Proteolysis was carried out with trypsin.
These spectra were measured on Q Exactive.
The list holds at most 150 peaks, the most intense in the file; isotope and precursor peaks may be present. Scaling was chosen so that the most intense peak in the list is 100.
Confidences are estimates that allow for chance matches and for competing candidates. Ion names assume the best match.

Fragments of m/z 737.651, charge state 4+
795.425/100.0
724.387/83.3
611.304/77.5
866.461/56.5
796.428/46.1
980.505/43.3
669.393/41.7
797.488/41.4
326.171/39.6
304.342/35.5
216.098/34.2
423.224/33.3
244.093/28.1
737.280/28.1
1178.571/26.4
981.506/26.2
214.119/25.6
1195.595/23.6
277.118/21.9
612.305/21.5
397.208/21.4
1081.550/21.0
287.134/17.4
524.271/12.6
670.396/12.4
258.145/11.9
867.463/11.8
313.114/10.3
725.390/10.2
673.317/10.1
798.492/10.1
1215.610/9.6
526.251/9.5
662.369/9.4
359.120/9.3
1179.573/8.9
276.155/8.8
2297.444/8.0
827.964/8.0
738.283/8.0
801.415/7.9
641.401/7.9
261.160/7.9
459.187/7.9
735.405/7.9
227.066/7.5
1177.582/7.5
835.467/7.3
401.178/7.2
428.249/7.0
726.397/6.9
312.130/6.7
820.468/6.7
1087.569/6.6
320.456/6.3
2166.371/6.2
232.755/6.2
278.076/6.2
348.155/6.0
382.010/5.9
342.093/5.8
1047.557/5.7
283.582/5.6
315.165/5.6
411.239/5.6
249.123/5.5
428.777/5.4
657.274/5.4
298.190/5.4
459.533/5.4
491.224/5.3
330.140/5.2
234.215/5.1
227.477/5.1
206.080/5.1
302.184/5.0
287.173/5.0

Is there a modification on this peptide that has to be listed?
No, none.

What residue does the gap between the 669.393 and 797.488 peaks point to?
The gap comes to 128.095. The residue that fits is lysine (K), residue mass 128.095.

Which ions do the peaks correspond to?
mz,ion
276.16,y2 +EK
423.22,y3 +F
524.27,y4 +T
611.30,y5 +S
724.39,y6 +L
795.43,y7 +A
866.46,y8 +A
980.51,y9 +N
1081.55,y10 +T
1195.60,y11 +N
428.25,b4
669.39,b6 +QL
797.49,b7 +K
735.41,b13 2+
258.15,y2-H2O
1177.58,y11-H2O
1178.57,y11-NH3
641.40,a6
214.12,int VN
216.10,int NT
249.12,int TF
261.16,int FL
277.12,int EF
287.13,int TNA
312.13,int NTN-H2O
315.17,int VNT
326.17,int PVE
330.14,int NTN
348.16,int AEF
397.21,int PVEA
401.18,int NTNA
526.25,int PVEAE
673.32,int PVEAEF
612.31,y5 isotope
670.40,b6 isotope
725.39,y6 isotope
726.40,y6 2nd isotope
796.43,y7 isotope
798.49,b7 isotope
867.46,y8 isotope
981.51,y9 isotope
1179.57,y11-NH3 isotope

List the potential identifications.
KLGEQLKPVEAEFLAVNTNAALSTFEK
Confidence: 99%

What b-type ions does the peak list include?
b4, b6, b7 and b13.

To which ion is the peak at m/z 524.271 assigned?
The peak at m/z 524.271 is assigned to y4, which represents the last 4 residues (TFEK), charge 1+.

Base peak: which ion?
The peak at m/z 795.425 is y7: the last 7 residues (ALSTFEK), charge 1+.

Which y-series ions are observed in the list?
y2, y3, y4, y5, y6, y7, y8, y9, y10 and y11.